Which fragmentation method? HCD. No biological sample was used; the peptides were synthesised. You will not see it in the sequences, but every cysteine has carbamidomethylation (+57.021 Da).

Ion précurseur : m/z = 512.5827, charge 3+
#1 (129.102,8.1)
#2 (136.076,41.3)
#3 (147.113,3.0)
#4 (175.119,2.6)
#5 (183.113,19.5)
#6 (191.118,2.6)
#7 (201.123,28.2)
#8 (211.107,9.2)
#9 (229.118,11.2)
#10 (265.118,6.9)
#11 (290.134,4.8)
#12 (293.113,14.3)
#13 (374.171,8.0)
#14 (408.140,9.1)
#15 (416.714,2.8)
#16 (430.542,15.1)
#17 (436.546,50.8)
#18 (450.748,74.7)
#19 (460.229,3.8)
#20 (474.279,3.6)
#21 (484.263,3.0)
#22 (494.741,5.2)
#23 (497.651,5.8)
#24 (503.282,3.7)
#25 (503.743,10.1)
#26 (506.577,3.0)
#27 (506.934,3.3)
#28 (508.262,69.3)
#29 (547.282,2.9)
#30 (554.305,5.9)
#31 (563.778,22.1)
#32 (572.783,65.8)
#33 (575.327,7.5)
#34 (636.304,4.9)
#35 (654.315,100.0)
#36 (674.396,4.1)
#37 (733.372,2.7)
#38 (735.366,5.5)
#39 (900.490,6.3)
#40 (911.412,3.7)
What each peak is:
m/z 136.08: immonium Y
m/z 175.12: y1
m/z 201.12: a2
m/z 211.11: b2-H2O
m/z 229.12: b2
m/z 265.12: internal YE-CO
m/z 293.11: internal YE
m/z 374.17: b3-H2O
m/z 408.14: internal YED
m/z 436.55: y11^3
m/z 450.75: y8^2
m/z 474.28: y4
m/z 506.58: parent-H2O^3
m/z 508.26: y9^2
m/z 563.78: y10-H2O^2
m/z 572.78: y10^2
m/z 575.33: y5
m/z 654.32: y11^2
m/z 674.40: y6
m/z 900.49: y8
Suggested sequence: EVYEDPEVTGKNR
Chance of being right: 99%
Elemental formula: C65H102N18O25 | Monoisotopic mass: 1534.7264 Da | Share of listed intensity explained: 82% | Neutral mass: 1534.726 Da | Order not shown by the fragments: E1-V2, P6-E7, G10-N12